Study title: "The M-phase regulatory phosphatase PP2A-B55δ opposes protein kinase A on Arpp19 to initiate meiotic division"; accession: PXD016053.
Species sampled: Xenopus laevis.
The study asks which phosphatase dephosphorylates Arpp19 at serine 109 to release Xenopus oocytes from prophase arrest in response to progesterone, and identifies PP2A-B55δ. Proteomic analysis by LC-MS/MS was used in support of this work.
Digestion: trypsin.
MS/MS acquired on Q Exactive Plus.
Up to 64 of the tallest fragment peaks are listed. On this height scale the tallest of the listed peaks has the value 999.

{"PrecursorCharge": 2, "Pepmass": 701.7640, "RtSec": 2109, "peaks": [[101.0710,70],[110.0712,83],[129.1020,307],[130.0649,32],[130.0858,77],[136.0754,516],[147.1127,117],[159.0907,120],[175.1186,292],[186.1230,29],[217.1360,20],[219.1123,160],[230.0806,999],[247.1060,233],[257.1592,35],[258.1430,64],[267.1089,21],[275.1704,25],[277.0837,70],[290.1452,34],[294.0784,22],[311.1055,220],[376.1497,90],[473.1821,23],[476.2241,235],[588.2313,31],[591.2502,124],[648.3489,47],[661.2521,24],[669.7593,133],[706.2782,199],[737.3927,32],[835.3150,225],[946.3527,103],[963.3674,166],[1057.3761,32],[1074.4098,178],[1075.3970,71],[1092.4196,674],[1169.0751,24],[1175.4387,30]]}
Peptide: YM[Oxidation]EQEDDWDR
Certainty: 99%
Elemental formula: C58H79N15O24S
Monoisotopic mass: 1401.5143 Da
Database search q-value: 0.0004
Measured neutral mass: 1401.513 Da
Ion assignments: {"1092.4196": "y8", "136.0754": "imm(Y)", "175.1186": "y1", "476.2241": "y3", "247.1060": "b2-CH4SO", "835.3150": "y6", "311.1055": "b2", "706.2782": "y5", "1074.4098": "y8-H2O", "669.7593": "parent-CH4SO++", "591.2502": "y4", "159.0907": "imm(W)", "946.3527": "y7-NH3", "376.1497": "b3-CH4SO", "1075.3970": "y8-NH3", "101.0710": "imm(Q)", "277.0837": "int. M[Oxidation]E", "290.1452": "y2", "473.1821": "y7-H2O++"}